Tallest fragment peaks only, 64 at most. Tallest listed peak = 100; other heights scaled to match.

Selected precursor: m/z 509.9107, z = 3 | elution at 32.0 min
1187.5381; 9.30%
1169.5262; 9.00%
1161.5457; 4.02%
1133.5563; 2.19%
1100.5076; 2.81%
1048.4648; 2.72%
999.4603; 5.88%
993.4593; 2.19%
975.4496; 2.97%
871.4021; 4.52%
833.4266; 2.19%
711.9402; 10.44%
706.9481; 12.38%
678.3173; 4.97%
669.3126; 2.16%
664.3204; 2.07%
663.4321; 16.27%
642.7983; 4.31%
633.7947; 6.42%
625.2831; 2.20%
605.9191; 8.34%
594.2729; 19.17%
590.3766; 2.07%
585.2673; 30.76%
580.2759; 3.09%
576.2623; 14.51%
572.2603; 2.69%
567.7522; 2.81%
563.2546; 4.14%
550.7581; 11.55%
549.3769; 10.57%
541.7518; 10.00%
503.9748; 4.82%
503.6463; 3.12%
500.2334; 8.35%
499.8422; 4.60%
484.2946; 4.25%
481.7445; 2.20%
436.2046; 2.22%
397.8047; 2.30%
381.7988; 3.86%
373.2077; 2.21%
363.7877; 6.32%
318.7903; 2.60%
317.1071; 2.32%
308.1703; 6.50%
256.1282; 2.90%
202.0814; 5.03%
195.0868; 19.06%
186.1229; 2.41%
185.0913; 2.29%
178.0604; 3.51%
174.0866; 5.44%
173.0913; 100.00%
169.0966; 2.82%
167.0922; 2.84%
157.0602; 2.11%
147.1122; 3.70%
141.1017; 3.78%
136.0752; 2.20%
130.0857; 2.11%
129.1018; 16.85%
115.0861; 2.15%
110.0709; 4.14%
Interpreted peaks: immonium H at 110.0709; immonium Y at 136.0752; int. PA-CO at 141.1017; a2 at 167.0922; int. PA at 169.0966; y2 at 173.0913; int. SP at 185.0913; b2 at 195.0868; int. SPA at 256.1282; b3 at 308.1703; b7(2+) at 436.2046; b8(2+) at 500.2334; b9-H2O(2+) at 541.7518; b9(2+) at 550.7581; b10-H2O(2+) at 585.2673; b10(2+) at 594.2729; b11-H2O(2+) at 633.7947; b11(2+) at 642.7983; b12-H2O(2+) at 669.3126; b12(2+) at 678.3173; b7 at 871.4021; b8 at 999.4603; b9 at 1100.5076; b10-H2O at 1169.5262; b10 at 1187.5381
Ranking:
1. GHLYREDQTSPAPG | 0.99
Mods: none
Molecular formula: C65H98N20O23
Calculated mass: 1526.7114 Da
Explained intensity: 59%
Cleavages seen: 8 of 13
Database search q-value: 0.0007
From protein: Phosphoinositide-3-kinase-interacting protein 1 (PIK3IP1, Q96FE7)
Organism: Homo sapiens
Order not fixed by the main ion series: G1-H2, Y4-D7, P13-G14

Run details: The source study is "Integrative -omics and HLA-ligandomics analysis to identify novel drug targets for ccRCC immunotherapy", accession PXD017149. The biological source of the sample is Homo sapiens. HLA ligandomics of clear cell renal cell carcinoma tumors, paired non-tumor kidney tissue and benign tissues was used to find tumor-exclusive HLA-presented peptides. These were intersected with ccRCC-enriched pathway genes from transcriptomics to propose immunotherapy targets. The sample: material: tumor tissue; clinical group: clear cell renal cell carcinoma; extract: HLA class II peptides (Tü39 and L243 immunoprecipitation). Protease treatment was omitted before the peptides were measured. Fragmentation was carried out by HCD, with LTQ Orbitrap as the instrument.